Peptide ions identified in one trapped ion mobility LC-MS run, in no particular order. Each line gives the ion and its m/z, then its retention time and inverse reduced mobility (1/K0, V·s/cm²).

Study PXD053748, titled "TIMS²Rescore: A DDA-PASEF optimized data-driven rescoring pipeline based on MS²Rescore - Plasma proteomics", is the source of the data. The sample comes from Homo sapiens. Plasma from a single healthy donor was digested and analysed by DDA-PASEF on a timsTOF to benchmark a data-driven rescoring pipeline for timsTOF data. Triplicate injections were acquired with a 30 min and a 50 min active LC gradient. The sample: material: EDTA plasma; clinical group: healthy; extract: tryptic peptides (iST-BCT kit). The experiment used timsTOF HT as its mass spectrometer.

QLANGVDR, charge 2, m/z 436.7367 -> 1/K0 0.777, RT 9.5 min
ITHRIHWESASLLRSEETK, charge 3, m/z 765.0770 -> 1/K0 1.030, RT 32.5 min
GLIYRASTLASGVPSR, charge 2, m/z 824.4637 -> 1/K0 1.097, RT 48.2 min
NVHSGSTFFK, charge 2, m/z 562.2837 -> 1/K0 0.865, RT 20.5 min
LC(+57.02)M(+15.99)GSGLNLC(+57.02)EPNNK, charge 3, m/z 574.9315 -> 1/K0 0.871, RT 33.3 min
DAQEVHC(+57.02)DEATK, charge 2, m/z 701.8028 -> 1/K0 0.964, RT 6.4 min
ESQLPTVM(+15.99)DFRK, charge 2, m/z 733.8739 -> 1/K0 1.002, RT 36.8 min
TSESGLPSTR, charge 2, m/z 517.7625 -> 1/K0 0.830, RT 12.8 min
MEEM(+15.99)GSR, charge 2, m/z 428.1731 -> 1/K0 0.745, RT 1.9 min
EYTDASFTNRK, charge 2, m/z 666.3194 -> 1/K0 0.964, RT 16.5 min
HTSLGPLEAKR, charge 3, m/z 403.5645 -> 1/K0 0.756, RT 15.5 min
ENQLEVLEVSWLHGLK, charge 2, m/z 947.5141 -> 1/K0 1.217, RT 51.7 min
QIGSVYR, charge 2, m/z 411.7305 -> 1/K0 0.794, RT 15.6 min
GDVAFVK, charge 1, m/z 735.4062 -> 1/K0 1.088, RT 22.5 min
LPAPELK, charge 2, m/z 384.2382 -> 1/K0 0.768, RT 27.0 min
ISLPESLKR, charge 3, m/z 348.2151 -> 1/K0 0.737, RT 33.8 min
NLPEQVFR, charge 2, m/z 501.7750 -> 1/K0 0.825, RT 39.2 min
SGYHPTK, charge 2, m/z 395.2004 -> 1/K0 0.748, RT 2.7 min
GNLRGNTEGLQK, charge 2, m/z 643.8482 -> 1/K0 0.946, RT 9.5 min
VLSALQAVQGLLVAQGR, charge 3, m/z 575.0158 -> 1/K0 0.871, RT 52.1 min
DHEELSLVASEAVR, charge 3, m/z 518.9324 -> 1/K0 0.839, RT 44.5 min
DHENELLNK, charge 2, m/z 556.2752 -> 1/K0 0.864, RT 13.9 min
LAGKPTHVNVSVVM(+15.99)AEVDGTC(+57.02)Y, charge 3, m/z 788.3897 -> 1/K0 0.937, RT 45.7 min
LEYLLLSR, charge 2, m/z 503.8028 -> 1/K0 0.883, RT 49.0 min
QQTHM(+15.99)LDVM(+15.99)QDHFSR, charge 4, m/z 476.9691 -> 1/K0 0.813, RT 20.4 min
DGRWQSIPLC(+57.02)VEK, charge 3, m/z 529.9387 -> 1/K0 0.784, RT 46.5 min
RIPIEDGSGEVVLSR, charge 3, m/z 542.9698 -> 1/K0 0.889, RT 41.4 min
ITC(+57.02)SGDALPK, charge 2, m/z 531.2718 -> 1/K0 0.866, RT 19.5 min
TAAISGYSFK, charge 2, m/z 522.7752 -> 1/K0 0.854, RT 34.0 min
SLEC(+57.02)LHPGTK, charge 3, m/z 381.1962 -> 1/K0 0.732, RT 16.5 min
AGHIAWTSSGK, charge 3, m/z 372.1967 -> 1/K0 0.724, RT 15.2 min
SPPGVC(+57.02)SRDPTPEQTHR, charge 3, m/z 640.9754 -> 1/K0 0.847, RT 11.6 min
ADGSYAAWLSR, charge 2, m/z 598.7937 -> 1/K0 0.930, RT 45.6 min
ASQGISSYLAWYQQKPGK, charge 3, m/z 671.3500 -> 1/K0 0.919, RT 48.3 min
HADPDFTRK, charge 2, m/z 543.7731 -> 1/K0 0.853, RT 7.0 min
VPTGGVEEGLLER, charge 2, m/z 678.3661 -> 1/K0 0.980, RT 42.8 min
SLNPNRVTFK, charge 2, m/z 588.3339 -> 1/K0 0.899, RT 24.7 min
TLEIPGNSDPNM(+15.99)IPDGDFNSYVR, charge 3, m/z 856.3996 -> 1/K0 0.962, RT 49.5 min
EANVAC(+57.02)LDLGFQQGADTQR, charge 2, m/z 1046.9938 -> 1/K0 1.195, RT 48.2 min
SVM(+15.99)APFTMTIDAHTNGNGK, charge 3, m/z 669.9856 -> 1/K0 0.913, RT 45.9 min
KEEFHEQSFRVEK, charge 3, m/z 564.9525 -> 1/K0 0.843, RT 18.6 min
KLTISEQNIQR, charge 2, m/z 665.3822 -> 1/K0 0.954, RT 23.7 min
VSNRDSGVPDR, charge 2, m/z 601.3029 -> 1/K0 0.900, RT 6.5 min
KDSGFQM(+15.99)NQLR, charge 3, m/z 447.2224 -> 1/K0 0.743, RT 13.6 min
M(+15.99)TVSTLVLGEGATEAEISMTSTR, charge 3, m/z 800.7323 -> 1/K0 1.052, RT 50.6 min
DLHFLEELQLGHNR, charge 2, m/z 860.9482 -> 1/K0 1.167, RT 49.8 min
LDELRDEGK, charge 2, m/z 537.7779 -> 1/K0 0.921, RT 10.3 min
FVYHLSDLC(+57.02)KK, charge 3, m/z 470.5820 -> 1/K0 0.765, RT 35.0 min
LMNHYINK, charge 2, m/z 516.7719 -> 1/K0 0.860, RT 15.0 min
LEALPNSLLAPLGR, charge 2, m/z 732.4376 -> 1/K0 1.030, RT 51.6 min
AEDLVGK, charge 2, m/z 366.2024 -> 1/K0 0.744, RT 11.2 min
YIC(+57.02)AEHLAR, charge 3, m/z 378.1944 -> 1/K0 0.757, RT 19.1 min
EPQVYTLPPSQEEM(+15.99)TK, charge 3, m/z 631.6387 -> 1/K0 0.883, RT 35.9 min
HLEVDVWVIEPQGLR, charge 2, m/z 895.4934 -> 1/K0 1.137, RT 51.2 min
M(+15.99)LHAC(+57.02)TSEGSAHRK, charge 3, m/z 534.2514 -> 1/K0 0.868, RT 5.3 min
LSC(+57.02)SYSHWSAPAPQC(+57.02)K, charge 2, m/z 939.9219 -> 1/K0 1.143, RT 31.3 min
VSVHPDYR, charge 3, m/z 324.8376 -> 1/K0 0.720, RT 12.4 min